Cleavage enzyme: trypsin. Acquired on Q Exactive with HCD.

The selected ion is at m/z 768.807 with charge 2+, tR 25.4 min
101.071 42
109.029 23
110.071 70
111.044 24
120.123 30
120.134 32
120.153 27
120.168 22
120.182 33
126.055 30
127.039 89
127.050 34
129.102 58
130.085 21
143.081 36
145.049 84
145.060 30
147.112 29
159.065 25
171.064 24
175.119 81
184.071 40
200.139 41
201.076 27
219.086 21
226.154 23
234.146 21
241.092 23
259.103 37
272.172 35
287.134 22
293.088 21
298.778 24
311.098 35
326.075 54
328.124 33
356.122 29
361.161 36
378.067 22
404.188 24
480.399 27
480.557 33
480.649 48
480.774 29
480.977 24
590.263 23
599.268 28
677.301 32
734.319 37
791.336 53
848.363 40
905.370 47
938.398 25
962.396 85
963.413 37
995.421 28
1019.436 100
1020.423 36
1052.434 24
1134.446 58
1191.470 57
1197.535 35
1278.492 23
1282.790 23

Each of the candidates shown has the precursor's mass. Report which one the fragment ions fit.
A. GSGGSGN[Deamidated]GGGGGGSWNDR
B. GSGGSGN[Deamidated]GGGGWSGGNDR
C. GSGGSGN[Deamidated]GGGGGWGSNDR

Select A (GSGGSGN[Deamidated]GGGGGGSWNDR). Looking at matched b and y ions, we get 15 for A, 12 for B and 13 for C.

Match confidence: 98%
What each peak is: y1 (175.12), y3 (404.19), y4 (590.26), y5 (677.30), y6 (734.32), y7 (791.34), y8 (848.36), y9 (905.37), y10 (962.40), y11 (1019.44), y12 (1134.45), y13 (1191.47), y14 (1278.49), b2 (145.06), b4 (259.10), b2-H2O (127.05), b3-H2O (184.07), b4-H2O (241.09), b5-H2O (328.12)